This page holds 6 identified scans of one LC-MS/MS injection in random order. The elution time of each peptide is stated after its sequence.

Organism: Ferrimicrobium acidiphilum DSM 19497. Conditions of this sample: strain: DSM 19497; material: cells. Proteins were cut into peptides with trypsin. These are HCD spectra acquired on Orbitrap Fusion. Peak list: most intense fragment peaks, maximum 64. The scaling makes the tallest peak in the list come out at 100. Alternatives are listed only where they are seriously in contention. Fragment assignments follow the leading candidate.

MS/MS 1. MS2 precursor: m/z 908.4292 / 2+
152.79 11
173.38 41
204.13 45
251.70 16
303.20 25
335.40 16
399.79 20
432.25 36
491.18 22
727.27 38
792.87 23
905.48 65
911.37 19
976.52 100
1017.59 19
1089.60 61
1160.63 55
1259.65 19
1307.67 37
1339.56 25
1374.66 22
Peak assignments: 204.13: y2 | 303.20: y3 | 432.25: y4 | 905.48: y8 | 976.52: y9 | 1089.60: y10 | 1160.63: y11 | 1307.67: y12 | 727.27: b6 | 911.37: b8 | 491.18: b4-18
Leading candidate: DYTEM(ox)ALASC(cam)LIEVGK
Certainty: 99%
Retention time: 39.3 min

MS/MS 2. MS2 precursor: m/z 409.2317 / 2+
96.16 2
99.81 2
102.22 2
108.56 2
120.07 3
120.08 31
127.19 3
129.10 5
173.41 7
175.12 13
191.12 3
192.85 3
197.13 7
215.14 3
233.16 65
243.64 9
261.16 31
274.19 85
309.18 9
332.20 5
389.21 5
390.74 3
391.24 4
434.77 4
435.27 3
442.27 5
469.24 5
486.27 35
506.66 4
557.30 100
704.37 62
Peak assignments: 175.12: y1 | 274.19: y2 | 389.21: y3 | 486.27: y4 | 243.64: y4^2 | 557.30: y5 | 704.37: y6 | 261.16: b2 | 332.20: b3 | 469.24: y4-17 | 233.16: a2 | 120.08: immonium F
Leading candidate: IFAPDVR
Certainty: 99%
Retention time: 25.0 min

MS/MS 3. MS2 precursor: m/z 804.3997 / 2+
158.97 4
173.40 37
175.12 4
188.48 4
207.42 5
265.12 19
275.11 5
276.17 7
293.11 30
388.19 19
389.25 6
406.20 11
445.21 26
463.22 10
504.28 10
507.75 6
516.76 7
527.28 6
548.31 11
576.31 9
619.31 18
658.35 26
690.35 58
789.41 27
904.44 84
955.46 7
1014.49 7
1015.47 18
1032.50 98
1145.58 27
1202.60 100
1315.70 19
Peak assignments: 175.12: y1 | 276.17: y2 | 389.25: y3 | 504.28: y4 | 619.31: y5 | 690.35: y6 | 789.41: y7 | 904.44: y8 | 1032.50: y9 | 516.76: y9^2 | 1145.58: y10 | 1202.60: y11 | 1315.70: y12 | 658.35: y12^2 | 293.11: b2 | 406.20: b3 | 463.22: b4 | 576.31: b5 | 1014.49: y9-18 | 1015.47: y9-17 | 507.75: y9-18^2 | 275.11: b2-18 | 388.19: b3-18 | 445.21: b4-18 | 265.12: a2 | 548.31: a5
Leading candidate: EYLGLQDVADDITR
Certainty: 99%
Retention time: 37.5 min

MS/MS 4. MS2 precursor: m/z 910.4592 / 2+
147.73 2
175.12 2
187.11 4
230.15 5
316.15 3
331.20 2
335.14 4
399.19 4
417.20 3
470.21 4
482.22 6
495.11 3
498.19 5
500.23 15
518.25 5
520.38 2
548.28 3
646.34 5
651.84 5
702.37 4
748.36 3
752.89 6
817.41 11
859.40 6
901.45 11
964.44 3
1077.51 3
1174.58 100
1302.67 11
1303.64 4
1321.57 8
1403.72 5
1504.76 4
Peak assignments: 175.12: y1 | 548.28: y4 | 748.36: y6 | 964.44: y8 | 1077.51: y9 | 1174.58: y10 | 1302.67: y11 | 651.84: y11^2 | 1403.72: y12 | 702.37: y12^2 | 1504.76: y13 | 752.89: y13^2 | 817.41: y14^2 | 187.11: b2 | 316.15: b3 | 417.20: b4 | 518.25: b5 | 646.34: b6 | 859.40: y7-18 | 399.19: b4-18 | 500.23: b5-18 | 901.45: p-18^2 | 230.15: int. TK | 331.20: int. TTK
Leading candidate: SVETTKPLSEAEEMIR
Certainty: 99%
Retention time: 31.3 min

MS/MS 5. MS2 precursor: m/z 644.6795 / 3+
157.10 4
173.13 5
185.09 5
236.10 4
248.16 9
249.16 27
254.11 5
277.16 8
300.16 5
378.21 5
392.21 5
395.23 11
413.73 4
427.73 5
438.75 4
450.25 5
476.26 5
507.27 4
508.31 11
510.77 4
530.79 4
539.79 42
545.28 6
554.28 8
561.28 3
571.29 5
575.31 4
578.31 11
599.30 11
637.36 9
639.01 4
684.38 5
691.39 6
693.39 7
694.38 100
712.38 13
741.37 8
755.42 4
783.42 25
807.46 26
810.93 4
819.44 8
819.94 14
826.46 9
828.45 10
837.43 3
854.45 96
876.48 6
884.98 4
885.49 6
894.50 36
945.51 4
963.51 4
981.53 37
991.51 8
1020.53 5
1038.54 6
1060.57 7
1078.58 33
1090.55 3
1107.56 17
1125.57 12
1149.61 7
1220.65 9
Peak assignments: 248.16: y2 | 395.23: y3 | 508.31: y4 | 637.36: y5 | 694.38: y6 | 807.46: y7 | 894.50: y8 | 981.53: y9 | 1078.58: y10 | 539.79: y10^2 | 1149.61: y11 | 575.31: y11^2 | 1220.65: y12 | 828.45: y16^2 | 884.98: y17^2 | 277.16: b2 | 599.30: b5 | 712.38: b6 | 783.42: b7 | 392.21: b7^2 | 854.45: b8 | 427.73: b8^2 | 476.26: b9^2 | 1038.54: b10 | 1125.57: b11 | 876.48: y8-18 | 438.75: y8-18^2 | 963.51: y9-18 | 1060.57: y10-18 | 530.79: y10-18^2 | 755.42: y15-18^2 | 819.44: y16-18^2 | 819.94: y16-17^2 | 837.43: b8-17 | 1020.53: b10-18 | 510.77: b10-18^2 | 1107.56: b11-18 | 554.28: b11-18^2 | 249.16: a2 | 826.46: a8 | 639.01: p-17^3 | 157.10: int. PS-28 | 185.09: int. PS | 300.16: int. LGQ(deam) | 885.49: y17^2 isotope
Leading candidate: YLQGHIAAPSSLGQ(deam)LFTK
Certainty: 99%
Retention time: 38.3 min

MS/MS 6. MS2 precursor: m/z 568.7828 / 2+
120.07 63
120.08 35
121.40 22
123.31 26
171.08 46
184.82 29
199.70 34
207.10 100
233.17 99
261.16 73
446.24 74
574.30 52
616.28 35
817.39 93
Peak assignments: 120.07: y1 | 207.10: y2 | 261.16: b2 | 446.24: b4 | 574.30: b5 | 817.39: b8 | 233.17: a2 | 120.08: immonium F
Leading candidate: FLNAQAGDLST
Certainty: 99%
Retention time: 39.1 min